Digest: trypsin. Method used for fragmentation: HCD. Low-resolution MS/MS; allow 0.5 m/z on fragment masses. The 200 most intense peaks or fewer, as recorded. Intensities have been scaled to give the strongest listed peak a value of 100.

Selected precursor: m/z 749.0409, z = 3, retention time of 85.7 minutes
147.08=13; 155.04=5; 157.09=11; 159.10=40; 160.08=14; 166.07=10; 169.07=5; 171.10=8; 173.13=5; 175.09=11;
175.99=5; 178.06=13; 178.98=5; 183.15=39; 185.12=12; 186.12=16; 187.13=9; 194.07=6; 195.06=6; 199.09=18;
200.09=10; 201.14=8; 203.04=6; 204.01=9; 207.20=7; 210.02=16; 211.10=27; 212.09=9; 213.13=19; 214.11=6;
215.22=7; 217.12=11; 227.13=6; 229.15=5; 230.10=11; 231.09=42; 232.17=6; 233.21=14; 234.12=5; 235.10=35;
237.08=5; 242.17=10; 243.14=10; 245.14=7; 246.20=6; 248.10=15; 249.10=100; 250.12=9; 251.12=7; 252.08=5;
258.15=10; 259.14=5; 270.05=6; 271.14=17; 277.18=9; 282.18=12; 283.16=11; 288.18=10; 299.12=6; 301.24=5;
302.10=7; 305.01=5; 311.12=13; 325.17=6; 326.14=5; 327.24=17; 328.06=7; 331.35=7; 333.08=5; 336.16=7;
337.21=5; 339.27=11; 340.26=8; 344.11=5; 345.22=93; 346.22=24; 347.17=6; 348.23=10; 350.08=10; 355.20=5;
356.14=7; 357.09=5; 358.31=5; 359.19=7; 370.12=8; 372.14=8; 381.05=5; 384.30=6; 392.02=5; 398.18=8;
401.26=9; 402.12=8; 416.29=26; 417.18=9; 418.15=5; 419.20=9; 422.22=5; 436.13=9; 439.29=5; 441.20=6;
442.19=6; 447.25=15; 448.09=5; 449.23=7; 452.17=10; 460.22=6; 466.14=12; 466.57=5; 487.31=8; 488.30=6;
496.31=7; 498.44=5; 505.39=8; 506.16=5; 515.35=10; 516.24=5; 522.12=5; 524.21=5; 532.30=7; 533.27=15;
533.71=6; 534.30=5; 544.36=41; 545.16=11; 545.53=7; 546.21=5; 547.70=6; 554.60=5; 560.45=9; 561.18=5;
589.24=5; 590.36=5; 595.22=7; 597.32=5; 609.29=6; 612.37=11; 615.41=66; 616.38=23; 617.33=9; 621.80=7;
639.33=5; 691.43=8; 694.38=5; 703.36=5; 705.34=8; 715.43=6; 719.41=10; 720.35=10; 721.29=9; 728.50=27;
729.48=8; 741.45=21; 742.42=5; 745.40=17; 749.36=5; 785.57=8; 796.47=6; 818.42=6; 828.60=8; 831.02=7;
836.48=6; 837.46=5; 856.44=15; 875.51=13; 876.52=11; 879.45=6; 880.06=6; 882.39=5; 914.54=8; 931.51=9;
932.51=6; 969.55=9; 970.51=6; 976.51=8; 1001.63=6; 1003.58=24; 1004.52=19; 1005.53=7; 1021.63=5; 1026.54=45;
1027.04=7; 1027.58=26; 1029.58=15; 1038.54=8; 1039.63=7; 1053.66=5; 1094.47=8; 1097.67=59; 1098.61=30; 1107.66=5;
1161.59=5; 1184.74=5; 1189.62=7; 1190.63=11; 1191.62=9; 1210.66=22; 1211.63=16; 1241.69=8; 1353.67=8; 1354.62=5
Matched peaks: [(147.08, "y1"), (248.10, "y2"), (345.22, "y3"), (416.29, "y4"), (487.31, "y5"), (544.36, "y6"), (615.41, "y7"), (728.50, "y8"), (875.51, "y9"), (1038.54, "y10"), (277.18, "b2"), (836.48, "b7"), (447.25, "b8 2+"), (327.24, "y3-H2O"), (818.42, "b7-H2O"), (249.10, "a2"), (159.10, "imm W"), (417.18, "y4 isotope"), (616.38, "y7 isotope"), (729.48, "y8 isotope")]
Call: EFPDPHLGQWYFIAGAAPTK
Confidence: 0.99
Close rivals: none close
Formula: C108H149N25O28; Matched intensity: 24%; Bond coverage: 13 of 19; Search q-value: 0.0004; Stretches of unproven order: E1-F2, P3-L7, Q9-W10